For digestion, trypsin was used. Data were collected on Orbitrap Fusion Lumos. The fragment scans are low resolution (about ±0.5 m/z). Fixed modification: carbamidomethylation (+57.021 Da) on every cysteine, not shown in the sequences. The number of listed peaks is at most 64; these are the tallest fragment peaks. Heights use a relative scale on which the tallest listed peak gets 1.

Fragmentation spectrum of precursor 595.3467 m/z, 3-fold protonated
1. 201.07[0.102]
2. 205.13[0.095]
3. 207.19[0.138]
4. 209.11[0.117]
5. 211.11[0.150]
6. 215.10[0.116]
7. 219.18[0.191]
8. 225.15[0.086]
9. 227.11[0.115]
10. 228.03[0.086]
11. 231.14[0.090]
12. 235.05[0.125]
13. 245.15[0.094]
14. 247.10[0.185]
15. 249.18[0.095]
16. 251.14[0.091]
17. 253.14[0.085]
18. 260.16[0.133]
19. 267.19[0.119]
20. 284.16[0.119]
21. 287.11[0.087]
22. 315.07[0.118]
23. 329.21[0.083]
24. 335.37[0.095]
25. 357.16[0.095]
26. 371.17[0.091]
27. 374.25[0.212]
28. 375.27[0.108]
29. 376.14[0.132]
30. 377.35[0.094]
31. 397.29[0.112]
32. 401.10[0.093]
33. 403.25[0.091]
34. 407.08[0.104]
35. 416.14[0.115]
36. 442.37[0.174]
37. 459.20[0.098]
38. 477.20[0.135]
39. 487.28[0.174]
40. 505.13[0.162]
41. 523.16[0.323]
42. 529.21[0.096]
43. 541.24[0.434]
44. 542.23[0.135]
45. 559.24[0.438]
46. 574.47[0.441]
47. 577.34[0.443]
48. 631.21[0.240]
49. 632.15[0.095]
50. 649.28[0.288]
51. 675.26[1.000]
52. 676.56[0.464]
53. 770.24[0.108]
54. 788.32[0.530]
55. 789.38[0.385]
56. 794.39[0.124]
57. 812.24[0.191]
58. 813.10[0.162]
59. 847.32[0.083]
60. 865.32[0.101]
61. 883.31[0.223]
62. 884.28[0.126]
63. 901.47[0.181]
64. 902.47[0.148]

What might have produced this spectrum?
TGRVALATLNRTNLQR
Match probability: 90%

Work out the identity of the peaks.
287.11	a3
315.07	b3
335.37	b7++
416.14	y3
442.37	b9++
577.34	b11++
631.21	y5
632.15	y5 isotope
770.24	b8 or y6-NH3
883.31	b9 or y7-H2O
901.47	y7

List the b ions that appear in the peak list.
b3, b7, b9 and b11.

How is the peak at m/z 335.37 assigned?
m/z 335.37 is due to b7++, that is, the first 7 residues (TGRVALA), charge 2+.